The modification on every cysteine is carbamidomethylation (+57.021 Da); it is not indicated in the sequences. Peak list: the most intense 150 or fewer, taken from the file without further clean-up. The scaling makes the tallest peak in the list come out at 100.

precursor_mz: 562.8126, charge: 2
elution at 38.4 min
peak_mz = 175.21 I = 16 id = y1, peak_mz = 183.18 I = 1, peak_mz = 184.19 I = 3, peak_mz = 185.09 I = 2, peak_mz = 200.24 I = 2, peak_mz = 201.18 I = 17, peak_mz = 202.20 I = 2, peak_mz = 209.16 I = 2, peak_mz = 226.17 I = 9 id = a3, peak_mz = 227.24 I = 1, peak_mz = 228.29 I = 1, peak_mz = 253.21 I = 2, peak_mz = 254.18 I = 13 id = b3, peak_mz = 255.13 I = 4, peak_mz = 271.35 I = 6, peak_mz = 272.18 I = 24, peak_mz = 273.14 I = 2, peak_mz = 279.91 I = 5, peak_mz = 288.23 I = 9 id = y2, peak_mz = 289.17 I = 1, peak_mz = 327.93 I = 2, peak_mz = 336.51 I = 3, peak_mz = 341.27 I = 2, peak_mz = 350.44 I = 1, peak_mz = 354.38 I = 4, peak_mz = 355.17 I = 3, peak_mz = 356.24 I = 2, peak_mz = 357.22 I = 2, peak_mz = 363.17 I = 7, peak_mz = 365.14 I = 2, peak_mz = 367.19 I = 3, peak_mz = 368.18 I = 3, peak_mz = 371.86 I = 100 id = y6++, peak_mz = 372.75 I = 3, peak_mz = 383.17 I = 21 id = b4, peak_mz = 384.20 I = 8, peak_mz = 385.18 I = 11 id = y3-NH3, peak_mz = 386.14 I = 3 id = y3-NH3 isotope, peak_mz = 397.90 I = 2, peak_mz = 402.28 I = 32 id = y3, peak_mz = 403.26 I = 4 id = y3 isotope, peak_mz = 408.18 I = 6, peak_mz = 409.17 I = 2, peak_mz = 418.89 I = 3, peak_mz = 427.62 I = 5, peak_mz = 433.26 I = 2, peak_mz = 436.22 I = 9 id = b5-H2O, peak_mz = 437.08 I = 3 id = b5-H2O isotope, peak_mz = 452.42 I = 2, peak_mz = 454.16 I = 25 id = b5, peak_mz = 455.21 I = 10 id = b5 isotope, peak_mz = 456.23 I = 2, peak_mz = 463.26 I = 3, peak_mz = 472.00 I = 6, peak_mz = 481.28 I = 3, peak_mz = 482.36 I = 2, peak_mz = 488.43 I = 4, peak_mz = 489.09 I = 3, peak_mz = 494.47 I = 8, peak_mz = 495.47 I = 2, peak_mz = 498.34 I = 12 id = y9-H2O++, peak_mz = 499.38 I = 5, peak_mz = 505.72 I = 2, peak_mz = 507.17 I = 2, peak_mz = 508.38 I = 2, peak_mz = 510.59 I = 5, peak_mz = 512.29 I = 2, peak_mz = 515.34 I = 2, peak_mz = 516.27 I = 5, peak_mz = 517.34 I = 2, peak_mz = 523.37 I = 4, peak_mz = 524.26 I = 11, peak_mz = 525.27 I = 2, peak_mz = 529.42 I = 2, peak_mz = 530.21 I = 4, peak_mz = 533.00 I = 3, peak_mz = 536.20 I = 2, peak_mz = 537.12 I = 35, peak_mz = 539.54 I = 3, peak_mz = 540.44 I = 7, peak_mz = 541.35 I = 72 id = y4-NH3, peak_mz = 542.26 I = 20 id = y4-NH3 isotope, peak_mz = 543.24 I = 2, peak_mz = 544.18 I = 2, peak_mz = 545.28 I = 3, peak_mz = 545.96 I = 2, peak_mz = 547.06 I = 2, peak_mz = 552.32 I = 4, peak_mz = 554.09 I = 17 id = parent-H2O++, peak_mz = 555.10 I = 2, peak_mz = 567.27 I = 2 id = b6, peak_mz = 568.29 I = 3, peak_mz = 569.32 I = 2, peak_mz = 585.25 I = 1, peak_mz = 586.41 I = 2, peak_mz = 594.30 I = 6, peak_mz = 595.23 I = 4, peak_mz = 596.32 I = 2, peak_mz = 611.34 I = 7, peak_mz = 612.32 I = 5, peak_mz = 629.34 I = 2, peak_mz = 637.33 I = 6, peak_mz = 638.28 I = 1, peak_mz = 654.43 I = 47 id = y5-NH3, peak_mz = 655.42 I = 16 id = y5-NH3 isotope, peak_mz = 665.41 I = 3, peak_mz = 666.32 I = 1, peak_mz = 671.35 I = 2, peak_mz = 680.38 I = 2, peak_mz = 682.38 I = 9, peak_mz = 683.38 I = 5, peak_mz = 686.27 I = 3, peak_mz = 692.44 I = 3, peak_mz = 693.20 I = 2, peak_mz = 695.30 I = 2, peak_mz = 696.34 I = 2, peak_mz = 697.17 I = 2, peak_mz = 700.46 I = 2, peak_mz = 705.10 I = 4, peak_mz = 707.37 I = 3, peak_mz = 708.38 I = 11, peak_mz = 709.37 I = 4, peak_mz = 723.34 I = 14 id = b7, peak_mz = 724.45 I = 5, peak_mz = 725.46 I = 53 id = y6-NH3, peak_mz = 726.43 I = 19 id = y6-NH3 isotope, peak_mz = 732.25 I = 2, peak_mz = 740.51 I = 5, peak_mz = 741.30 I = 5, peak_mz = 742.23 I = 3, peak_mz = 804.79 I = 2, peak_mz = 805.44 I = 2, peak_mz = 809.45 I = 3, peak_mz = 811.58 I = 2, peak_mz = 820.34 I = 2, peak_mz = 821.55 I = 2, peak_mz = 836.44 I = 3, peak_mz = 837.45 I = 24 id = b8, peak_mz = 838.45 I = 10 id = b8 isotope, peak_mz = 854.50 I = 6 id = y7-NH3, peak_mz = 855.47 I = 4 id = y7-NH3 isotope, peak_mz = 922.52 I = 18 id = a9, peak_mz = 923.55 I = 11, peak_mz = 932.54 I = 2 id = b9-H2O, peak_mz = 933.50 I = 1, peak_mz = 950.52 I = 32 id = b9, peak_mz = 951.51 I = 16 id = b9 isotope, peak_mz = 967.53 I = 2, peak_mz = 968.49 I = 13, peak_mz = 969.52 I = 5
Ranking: {"(-17.03)-QAAEAIRNLR": 0.99}
Modifications: cyclisation to pyroglutamate on the N-terminus
Chemical formula: C47H81N17O15
Calculated monoisotopic mass: 1123.6098 Da
Stretches of unproven order: Q1-A3

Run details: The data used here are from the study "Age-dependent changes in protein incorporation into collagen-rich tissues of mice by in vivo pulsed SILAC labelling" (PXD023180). Material from Mus musculus was analysed. Experimental condition: treatment: pulsed SILAC heavy lysine diet. Proteolytic enzyme: trypsin. Fragmentation technique: CID. Fragment masses are of low resolution, good to about 0.5 m/z.